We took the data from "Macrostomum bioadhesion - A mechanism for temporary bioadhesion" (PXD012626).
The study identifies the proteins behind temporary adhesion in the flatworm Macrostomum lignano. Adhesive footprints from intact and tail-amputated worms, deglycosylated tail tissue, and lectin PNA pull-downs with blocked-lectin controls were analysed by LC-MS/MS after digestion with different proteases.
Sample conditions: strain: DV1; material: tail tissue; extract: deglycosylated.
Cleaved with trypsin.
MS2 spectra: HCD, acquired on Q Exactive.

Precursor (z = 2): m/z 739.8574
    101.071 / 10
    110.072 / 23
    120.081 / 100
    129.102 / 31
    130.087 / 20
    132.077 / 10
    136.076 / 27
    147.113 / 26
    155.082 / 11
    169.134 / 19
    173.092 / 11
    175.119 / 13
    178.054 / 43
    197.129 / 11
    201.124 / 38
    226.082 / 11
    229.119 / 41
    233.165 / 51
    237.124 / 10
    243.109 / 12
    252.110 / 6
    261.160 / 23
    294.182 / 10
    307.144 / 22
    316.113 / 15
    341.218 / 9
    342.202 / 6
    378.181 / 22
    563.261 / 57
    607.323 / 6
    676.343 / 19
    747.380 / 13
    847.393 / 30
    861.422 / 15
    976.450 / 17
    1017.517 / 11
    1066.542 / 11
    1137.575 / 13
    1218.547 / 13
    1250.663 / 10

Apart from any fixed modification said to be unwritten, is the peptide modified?
Yes, this peptide has carbamidomethylation on C12.

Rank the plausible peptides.
FLNQDNAIGQAC[+57.0215]K (prob. 99%)

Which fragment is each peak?
mz,ion
101.071,Imm-Q
120.081,Imm-F
129.102,y1-H2O
130.087,y1-NH3
147.113,y1
233.165,a2
243.109,internal NQ
261.160,b2
307.144,y2
378.181,y3
563.261,y5
676.343,y6
747.380,y7
861.422,y8
976.450,y9
1218.547,y11
Further peaks fit a co-eluting peptide: EVIATDKEEVAFK [z=2] - b2 229.119, y2 294.182, b3 342.202, y9 1066.542, y10 1137.575, y11 1250.663